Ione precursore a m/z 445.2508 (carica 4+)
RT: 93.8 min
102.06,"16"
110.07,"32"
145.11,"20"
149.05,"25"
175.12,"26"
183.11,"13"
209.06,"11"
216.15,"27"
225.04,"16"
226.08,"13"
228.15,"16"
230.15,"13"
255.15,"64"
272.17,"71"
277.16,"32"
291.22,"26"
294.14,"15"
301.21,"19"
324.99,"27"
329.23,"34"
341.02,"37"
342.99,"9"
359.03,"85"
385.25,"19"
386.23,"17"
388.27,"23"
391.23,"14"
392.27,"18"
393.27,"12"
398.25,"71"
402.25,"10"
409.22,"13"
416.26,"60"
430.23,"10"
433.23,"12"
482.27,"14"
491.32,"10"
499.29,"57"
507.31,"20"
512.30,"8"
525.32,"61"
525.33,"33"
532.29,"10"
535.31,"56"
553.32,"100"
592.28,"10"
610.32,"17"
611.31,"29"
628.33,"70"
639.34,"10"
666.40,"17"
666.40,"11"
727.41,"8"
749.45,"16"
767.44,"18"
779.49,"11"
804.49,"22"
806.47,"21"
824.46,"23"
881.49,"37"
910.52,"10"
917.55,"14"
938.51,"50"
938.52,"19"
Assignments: y1 = 175.12; y2 = 272.17; y3 = 385.25; y5 = 628.33; y6 = 727.41; b1 = 216.15; b2 = 329.23; b3 = 416.26; b4 = 553.32; b4(2+) = 277.16; b5 = 666.40; b8 = 881.49; b9 = 938.52; y2-NH3 = 255.15; y4-NH3 = 482.27; y5-H2O = 610.32; y5-NH3 = 611.31; b3-H2O = 398.25; b4-H2O = 535.31; b6-H2O = 749.45; b7-H2O = 806.47; a3 = 388.27; a4 = 525.32; a9 = 910.52; immonium H = 110.07
Ranked matches:
* [iTRAQ4plex]-ALSHITGGGLVENLPR (99%)
Calculated mass: 1776.9968 Da; Protein's organism: Acidithiobacillus ferrooxidans

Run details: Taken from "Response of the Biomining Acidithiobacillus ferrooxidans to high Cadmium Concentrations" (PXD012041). The sample under study is from Acidithiobacillus ferrooxidans ATCC 53993. Sample details: strain: ATCC 53993; material: cells; itraq mix: control (114), adapted to 100 mM CdSO4 (115), 60 min shock in 75 mM CdSO4 (116). The peptides result from digestion with trypsin. MS/MS acquired on TripleTOF 5600.